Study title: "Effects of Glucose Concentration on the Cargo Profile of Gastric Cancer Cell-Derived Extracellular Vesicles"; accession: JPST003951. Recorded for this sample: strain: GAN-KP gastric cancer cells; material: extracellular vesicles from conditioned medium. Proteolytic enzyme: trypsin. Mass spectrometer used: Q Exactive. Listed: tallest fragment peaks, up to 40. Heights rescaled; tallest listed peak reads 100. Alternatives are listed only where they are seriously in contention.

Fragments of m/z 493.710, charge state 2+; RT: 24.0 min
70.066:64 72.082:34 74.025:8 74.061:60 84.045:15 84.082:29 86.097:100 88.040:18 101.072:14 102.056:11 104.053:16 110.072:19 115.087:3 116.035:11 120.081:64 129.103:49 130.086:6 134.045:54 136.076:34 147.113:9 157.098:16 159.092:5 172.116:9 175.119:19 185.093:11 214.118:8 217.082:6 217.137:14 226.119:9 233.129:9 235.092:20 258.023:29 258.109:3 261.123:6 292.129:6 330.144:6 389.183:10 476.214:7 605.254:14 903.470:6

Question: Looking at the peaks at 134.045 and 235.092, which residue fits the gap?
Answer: The gap comes to 101.047. The residue that fits is threonine (T), residue mass 101.048.

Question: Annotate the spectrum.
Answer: 134.05 [y1+ +D], 235.09 [y2+ +T], 185.09 [b2+ +SP], 476.21 [b4+ +YQ], 605.25 [b5+ +E], 116.04 [y1-H2O+], 217.08 [y2-H2O+], 330.14 [b3-H2O+], 157.10 [a2+], 389.18 [internal PYQ], 70.07 [Imm-P], 74.06 [Imm-T], 84.05 [Imm-E-H2O], 88.04 [Imm-D], 101.07 [Imm-Q], 102.06 [Imm-E], 120.08 [Imm-F], 136.08 [Imm-Y]

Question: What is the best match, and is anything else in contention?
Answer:
1. SPYQEFTD - confident, 99%

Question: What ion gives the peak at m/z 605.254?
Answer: m/z 605.254, ion b5+, the first 5 residues (SPYQE), charge 1+.

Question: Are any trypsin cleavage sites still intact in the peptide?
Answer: There are none.